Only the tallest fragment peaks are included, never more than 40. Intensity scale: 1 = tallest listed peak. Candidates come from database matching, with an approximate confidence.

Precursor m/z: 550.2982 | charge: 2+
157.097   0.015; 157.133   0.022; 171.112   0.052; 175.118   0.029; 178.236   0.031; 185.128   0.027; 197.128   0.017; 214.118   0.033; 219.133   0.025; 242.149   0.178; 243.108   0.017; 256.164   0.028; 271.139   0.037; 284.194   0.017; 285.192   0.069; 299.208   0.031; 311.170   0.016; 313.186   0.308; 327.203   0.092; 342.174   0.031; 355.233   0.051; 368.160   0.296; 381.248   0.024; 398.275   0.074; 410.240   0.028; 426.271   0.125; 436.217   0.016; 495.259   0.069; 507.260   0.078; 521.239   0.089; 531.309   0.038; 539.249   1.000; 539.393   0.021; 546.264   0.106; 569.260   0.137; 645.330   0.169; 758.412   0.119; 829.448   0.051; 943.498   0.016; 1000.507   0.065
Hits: {"VGNALVEQNR": "high"}
Mods: none | Molecular formula: C45H78N16O16 | Mass error: +3.3 ppm | Matched intensity: 18% | Source protein: Uncharacterized protein (I4F81_001984, A0ACC3BN86) | Protein positions: 162-171 | Measured neutral mass: 1098.582 Da | Order taken from the database: E7-N9
Ions assigned: 645.330 (y5); 758.412 (y6); 546.264 (y4); 1000.507 (y9); 829.448 (y7); 271.139 (b3); 342.174 (b4); 175.118 (y1); 943.498 (y8); 157.097 (b2)

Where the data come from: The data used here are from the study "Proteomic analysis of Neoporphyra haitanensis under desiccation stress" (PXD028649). The specimen is from Pyropia haitanensis. Recorded for this sample: material: thalli; treatment: desiccation to 5% relative water content. Enzyme used for proteolysis: trypsin. How were the spectra acquired? On Orbitrap Fusion Lumos, using HCD.